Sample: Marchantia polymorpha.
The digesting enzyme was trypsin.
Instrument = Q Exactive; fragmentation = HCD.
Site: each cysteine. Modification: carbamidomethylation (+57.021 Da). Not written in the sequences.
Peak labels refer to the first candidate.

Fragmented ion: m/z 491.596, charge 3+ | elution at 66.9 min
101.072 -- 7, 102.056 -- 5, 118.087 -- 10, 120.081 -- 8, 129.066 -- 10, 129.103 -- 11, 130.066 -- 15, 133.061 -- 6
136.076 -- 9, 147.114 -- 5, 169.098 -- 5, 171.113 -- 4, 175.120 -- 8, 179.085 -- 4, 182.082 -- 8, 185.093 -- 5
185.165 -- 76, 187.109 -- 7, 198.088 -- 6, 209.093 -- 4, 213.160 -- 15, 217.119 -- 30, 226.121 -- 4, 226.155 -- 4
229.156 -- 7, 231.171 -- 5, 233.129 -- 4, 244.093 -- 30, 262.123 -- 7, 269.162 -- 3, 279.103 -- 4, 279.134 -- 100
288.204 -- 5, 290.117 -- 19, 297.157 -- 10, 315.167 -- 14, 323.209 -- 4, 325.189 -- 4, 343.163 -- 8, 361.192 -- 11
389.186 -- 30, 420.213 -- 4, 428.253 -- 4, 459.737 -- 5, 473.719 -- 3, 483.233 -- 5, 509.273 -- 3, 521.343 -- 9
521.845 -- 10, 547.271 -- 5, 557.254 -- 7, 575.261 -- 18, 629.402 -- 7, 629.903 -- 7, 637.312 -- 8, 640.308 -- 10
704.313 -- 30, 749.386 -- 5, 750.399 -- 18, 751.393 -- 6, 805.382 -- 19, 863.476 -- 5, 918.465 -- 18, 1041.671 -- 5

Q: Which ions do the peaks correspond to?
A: y1 (147.114), y4 (420.213), y5²⁺ (279.134), y7 (805.382), y8 (918.465), y8²⁺ (459.737), y9²⁺ (509.273), b2 (213.160), y1-H2O (129.103), b4-H2O (323.209), a2 (185.165), GAD internal (244.093), GADV internal (343.163), imm(F) (120.081)

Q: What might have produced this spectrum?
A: {"VIGADVLTFHDGTK": 0.99}